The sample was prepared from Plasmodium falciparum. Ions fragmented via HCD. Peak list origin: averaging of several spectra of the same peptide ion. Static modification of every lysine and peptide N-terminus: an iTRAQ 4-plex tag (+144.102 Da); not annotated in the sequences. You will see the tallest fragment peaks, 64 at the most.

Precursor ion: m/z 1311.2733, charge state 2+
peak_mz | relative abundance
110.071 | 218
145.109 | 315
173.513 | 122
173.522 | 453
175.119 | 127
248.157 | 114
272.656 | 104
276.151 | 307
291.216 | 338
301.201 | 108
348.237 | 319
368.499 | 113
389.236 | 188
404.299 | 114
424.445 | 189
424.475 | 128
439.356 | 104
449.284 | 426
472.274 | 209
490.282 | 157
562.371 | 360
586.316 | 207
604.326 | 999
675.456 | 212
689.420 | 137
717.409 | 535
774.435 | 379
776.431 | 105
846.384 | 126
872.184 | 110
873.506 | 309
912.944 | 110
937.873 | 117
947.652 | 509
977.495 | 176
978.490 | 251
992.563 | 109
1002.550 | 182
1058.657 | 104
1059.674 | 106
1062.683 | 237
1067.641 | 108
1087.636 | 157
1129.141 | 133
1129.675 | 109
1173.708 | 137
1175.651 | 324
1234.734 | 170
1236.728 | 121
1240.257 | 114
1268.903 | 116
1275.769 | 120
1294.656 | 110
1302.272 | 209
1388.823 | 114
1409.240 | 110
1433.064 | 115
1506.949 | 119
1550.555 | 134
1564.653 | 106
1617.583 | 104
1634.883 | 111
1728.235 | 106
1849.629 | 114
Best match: MLTNIGVELKGDDKLLTGK (prob. 99%)
Modifications: only the fixed ones; Formula: C105[13C]12H205N27[15N]4O33S; Monoisotopic mass: 2620.5321 Da; Share of listed intensity explained: 57%; Bond coverage: 17 of 18
Peak annotations:
b4: 604.326
b5: 717.409
y6: 947.652
y3: 449.284
b6: 774.435
y4: 562.371
y1: 291.216
y2: 348.237
tag ion: 145.109
b7: 873.506
b1: 276.151
y7: 1062.683
y5: 675.456
precursor-18(2+): 1302.272
b3-18: 472.274
b4-18: 586.316
b2: 389.236
b8: 1002.550
y9: 1234.734
b3: 490.282
y18(2+): 1173.708
a5: 689.420
b17-17(2+): 1129.141
y10: 1506.949
a1: 248.157